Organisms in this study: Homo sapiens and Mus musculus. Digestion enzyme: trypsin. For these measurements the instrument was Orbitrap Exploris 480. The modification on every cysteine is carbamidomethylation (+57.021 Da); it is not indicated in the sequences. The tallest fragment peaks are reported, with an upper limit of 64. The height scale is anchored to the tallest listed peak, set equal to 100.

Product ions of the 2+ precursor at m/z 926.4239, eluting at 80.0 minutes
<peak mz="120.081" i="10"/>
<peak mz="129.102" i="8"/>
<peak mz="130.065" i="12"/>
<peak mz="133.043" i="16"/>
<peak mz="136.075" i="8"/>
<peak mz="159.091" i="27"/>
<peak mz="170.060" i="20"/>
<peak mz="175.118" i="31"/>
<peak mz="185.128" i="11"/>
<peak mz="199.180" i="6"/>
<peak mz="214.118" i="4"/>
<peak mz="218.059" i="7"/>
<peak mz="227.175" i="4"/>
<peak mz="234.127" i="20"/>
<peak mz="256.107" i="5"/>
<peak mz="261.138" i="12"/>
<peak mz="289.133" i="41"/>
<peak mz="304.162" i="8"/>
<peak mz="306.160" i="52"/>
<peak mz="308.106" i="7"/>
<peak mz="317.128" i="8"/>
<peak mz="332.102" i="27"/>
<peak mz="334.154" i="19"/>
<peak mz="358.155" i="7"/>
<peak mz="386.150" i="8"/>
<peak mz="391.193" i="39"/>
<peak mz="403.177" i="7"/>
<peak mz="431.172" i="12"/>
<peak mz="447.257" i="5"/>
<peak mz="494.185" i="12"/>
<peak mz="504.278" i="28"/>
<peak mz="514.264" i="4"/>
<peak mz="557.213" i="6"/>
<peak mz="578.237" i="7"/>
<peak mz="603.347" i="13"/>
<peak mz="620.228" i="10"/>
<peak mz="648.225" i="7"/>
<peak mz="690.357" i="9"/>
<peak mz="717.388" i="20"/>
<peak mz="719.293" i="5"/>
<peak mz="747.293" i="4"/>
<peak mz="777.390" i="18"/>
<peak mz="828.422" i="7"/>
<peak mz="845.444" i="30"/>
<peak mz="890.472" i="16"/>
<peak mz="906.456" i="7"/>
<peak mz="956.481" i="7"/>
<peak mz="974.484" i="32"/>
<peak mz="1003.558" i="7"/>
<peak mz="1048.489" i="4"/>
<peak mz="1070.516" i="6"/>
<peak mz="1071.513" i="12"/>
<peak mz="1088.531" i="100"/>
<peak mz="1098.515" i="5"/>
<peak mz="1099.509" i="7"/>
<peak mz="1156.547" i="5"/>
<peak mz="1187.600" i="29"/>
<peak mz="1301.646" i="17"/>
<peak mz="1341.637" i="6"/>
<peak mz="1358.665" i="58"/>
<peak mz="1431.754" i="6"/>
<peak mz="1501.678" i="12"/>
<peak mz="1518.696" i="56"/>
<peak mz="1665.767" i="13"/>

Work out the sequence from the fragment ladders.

The 2+ precursor ion, m/z 926.4239, has neutral mass 1850.833 Da.

Start at 19.018 (water plus a proton) and follow the y series from the C-terminus:
y1 175.118: +156.100 = R
y2 304.162: +129.044 = E
y3 391.193: +87.031 = S
y4 504.278: +113.085 = L/I
y5 603.347: +99.069 = V
y6 717.388: +114.041 = N
y7 845.444: +128.056 = Q
y8 974.484: +129.040 = E
y9 1088.531: +114.047 = N
y10 1187.600: +99.069 = V
y11 1301.646: +114.046 = N
y12 1358.665: +57.019 = G
y13 1518.696: +160.031 = C(+57.02)
y14 1665.767: +147.071 = F
MH+ - last y ion: 186.07 = W

b ladder from the N-terminus, baseline proton = 1.007:
b2 334.154: +333.147 = perhaps F + W (order unknown)
b3 494.185: +160.031 = C(+57.02)

Peptide: WFCGNVNEQNVLSER | calculated mass: 1850.837 Da. Caveat: nothing in these steps tells L from I.

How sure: high, 99%
Annotated peaks: 175.118 -> y1 | 304.162 -> y2 | 391.193 -> y3 | 504.278 -> y4 | 603.347 -> y5 | 717.388 -> y6 | 845.444 -> y7 | 974.484 -> y8 | 1088.531 -> y9 | 1187.600 -> y10 | 1301.646 -> y11 | 1358.665 -> y12 | 1518.696 -> y13 | 1665.767 -> y14 | 334.154 -> b2 | 494.185 -> b3 | 828.422 -> y7-NH3 | 956.481 -> y8-H2O | 1070.516 -> y9-H2O | 1071.513 -> y9-NH3 | 1341.637 -> y12-NH3 | 1501.678 -> y13-NH3 | 648.225 -> b5-NH3 | 747.293 -> b6-NH3 | 306.160 -> a2 | 214.118 -> int(NV) | 218.059 -> int(CG) | 308.106 -> int(FC) | 332.102 -> int(CGN) | 431.172 -> int(CGNV) | 120.081 -> Imm-F | 133.043 -> Imm-C(cam) | 159.091 -> Imm-W